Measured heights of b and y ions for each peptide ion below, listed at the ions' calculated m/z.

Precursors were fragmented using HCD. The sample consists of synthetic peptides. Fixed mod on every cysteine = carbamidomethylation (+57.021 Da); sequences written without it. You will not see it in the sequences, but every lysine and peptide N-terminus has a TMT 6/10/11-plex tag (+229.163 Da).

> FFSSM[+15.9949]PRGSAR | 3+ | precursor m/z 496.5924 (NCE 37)
175.119 73 y1
246.156 6 y2
322.185 43 y6++
333.188 6 y3
377.239 51 b1
390.210 59 y4
482.735 2 y9++
556.269 8 y10++
611.339 100 b3
621.811 6 b9++
657.329 10 b10++
698.371 80 b4
845.406 8 b5
1111.531 4 y10

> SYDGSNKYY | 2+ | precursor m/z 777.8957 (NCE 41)
317.202 40 b1
480.266 14 b2
595.292 100 b3
605.827 15 b7++
652.314 17 b4
687.359 4 b8++
702.402 15 y3
739.346 18 b5
816.445 11 y4
853.389 31 b6
903.477 8 y5
960.499 44 y6
1075.526 11 y7
1238.589 8 y8

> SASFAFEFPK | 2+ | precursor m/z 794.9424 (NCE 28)
317.202 12 b1
376.276 9 y1
388.239 19 b2
473.328 100 y2
475.271 18 b3
620.397 45 y3
622.340 21 b4
693.377 31 b5
749.440 20 y4
840.445 21 b6
896.508 19 y5
967.545 15 y6
969.488 37 b7
1114.613 7 y7
1116.556 37 b8
1201.646 9 y8
1272.683 6 y9

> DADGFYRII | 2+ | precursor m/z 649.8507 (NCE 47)
132.102 6 y1
245.186 10 y2
345.197 57 b1
401.287 10 y3
416.234 24 b2
527.761 6 b7++
531.261 84 b3
564.350 5 y4
588.283 100 b4
735.351 54 b5
768.440 52 y6
883.467 2 y7
898.414 10 b6
954.504 14 y8

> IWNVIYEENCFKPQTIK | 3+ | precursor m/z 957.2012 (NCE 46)
343.254 92 b1
376.276 66 y1
489.360 18 y2
529.334 40 b2
590.407 18 y3
643.377 100 b3
718.466 6 y4
742.445 50 b4
815.519 36 y5
855.529 23 b5
1018.592 7 b6
1147.635 3 b7
1276.677 2 b8